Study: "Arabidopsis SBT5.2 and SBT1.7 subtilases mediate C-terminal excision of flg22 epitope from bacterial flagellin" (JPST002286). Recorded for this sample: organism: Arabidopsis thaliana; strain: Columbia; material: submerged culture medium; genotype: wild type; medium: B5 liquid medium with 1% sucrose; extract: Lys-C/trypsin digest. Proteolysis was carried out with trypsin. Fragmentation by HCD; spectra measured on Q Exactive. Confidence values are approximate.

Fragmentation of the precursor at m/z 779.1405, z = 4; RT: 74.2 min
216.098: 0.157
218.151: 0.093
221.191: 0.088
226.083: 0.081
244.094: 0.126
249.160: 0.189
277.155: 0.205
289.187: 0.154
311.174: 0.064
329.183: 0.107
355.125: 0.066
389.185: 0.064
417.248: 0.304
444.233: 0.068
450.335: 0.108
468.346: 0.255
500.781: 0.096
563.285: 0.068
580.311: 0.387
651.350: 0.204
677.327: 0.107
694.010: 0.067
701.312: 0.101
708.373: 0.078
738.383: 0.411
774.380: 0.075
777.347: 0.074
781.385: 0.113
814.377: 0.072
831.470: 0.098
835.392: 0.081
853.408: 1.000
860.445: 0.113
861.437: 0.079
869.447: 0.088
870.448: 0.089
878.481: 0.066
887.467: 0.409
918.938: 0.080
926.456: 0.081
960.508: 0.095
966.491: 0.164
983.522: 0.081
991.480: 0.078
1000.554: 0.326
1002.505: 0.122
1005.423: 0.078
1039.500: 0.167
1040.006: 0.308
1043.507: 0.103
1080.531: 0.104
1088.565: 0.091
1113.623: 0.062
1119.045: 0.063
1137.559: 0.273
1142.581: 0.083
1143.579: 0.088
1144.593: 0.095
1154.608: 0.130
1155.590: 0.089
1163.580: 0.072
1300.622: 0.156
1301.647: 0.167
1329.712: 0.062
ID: LYASQGGPIILSQIENEYGNIDSAYGAAAK
Estimated probability: 99%
Formula: C138H213N35O47; Monoisotopic mass: 3112.5353 Da; Precursor mass error: -0.8 ppm; Matched intensity: 60%; Cleavages seen: 18 of 29; Neutral mass: 3112.533 Da; Stretches of unproven order: L1-Y2, A3-Q5, S12-E17, G26-A27, A29-K30
Peaks accounted for: 218.151 = y(2); 289.187 = y(3); 417.248 = y(5); 580.311 = y(6); 651.350 = y(7); 738.383 = y(8); 853.408 = y(9); 966.491 = y(10); 1080.531 = y(11); 1137.559 = y(12); 1300.622 = y(13); 277.155 = b(2); 563.285 = b(5); 677.327 = b(7); 774.380 = b(8); 887.467 = b(9); 1000.554 = b(10); 1113.623 = b(11); 835.392 = y(9)-H2O; 869.447 = b(9)-H2O; 870.448 = b(9)-NH3; 983.522 = b(10)-NH3; 249.160 = a(2); 216.098 = int SQ; 226.083 = int EN-H2O; 244.094 = int EN; 311.174 = int LSQ-H2O; 329.183 = int LSQ